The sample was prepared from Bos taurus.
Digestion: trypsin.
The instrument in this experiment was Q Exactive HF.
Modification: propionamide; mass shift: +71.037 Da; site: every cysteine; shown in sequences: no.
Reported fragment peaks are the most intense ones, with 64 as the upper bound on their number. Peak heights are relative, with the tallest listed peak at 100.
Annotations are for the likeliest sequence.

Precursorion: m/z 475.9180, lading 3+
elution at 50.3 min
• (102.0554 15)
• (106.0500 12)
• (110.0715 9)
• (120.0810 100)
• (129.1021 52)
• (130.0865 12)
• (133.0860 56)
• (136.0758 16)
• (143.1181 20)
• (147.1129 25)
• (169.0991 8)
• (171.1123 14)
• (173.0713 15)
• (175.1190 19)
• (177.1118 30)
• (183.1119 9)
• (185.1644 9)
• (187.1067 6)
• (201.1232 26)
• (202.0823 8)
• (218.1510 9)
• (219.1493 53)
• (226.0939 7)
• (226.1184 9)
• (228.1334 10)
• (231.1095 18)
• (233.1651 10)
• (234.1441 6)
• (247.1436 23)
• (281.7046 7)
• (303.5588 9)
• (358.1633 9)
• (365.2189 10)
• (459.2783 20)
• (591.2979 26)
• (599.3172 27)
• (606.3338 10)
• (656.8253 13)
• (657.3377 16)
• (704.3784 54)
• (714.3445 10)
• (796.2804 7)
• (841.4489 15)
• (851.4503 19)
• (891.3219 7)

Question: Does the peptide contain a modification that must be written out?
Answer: No.

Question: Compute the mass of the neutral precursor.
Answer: From (m/z − 1.00728) × 3 we get 1424.732 Da.

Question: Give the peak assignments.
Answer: 147.1129 = y1 +K, 218.1510 = y2 +A, 365.2189 = y3 +F, 183.1119 = y3++, 599.3172 = y5 +SF, 841.4489 = y7 +EL, 656.8253 = y11++, 714.3445 = b6, 129.1021 = y1-H2O, 130.0865 = y1-NH3, 201.1232 = a2, 102.0554 = Imm-E, 120.0810 = Imm-F

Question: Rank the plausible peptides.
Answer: LDNNKELSFFAK - near certain

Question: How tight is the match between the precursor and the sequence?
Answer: Computed m/z 475.9173, giving +1.5 ppm error.